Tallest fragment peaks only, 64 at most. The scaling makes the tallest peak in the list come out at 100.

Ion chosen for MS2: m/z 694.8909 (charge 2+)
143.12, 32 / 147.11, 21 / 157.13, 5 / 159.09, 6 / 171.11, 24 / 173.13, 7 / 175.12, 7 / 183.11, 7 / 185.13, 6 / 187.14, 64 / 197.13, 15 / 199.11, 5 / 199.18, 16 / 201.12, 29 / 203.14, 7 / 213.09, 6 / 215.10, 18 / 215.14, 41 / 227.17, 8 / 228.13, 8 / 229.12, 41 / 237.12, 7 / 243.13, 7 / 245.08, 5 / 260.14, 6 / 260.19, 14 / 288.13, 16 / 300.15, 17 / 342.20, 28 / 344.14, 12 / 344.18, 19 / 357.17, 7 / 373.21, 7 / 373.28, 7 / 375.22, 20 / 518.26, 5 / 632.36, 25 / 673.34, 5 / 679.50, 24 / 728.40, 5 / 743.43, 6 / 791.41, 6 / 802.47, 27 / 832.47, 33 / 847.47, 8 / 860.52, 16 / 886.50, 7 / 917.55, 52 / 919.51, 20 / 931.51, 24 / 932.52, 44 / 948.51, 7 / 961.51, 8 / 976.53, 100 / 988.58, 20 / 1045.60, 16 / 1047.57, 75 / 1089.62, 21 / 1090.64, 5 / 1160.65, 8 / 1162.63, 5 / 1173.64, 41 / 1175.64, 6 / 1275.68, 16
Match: IDLAGSSLSGILDK, probability 0.90 / LDAIKM[+15.9949]VWLQR, probability 0.05
Another sequence also explains some of the peaks.
Chemical formula: C60H105N15O22; Theoretical neutral mass: 1387.7559 Da; Mass error: +8.2 ppm; Share of listed intensity explained: 37%; Bond coverage: 9 of 13; Neutral mass: 1387.767 Da
Peaks accounted for (first sequence): 147.11 [y1]; 375.22 [y3]; 632.36 [y6]; 832.47 [y8]; 919.51 [y9]; 976.53 [y10]; 1047.57 [y11]; 1160.65 [y12]; 1275.68 [y13]; 229.12 [b2]; 342.20 [b3]; 201.12 [a2]; 300.15 [DLA internal]; 357.17 [DLAG internal]

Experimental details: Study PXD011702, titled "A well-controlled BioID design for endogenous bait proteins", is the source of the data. The material is from Homo sapiens. Experimental condition: strain: HCT116; material: cells; treatment: doxorubicin and biotin; dose: doxorubicin 1 µM; biotin 50 µM; time: 24 h; medium: McCoy's 5A with dialyzed FBS; extract: streptavidin enrichment of biotinylated proteins. Proteolysis was carried out with trypsin. Source instrument: Q Exactive. These are deconvoluted peaks, so an ion of higher charge, the precursor included, can appear at its 1+ m/z.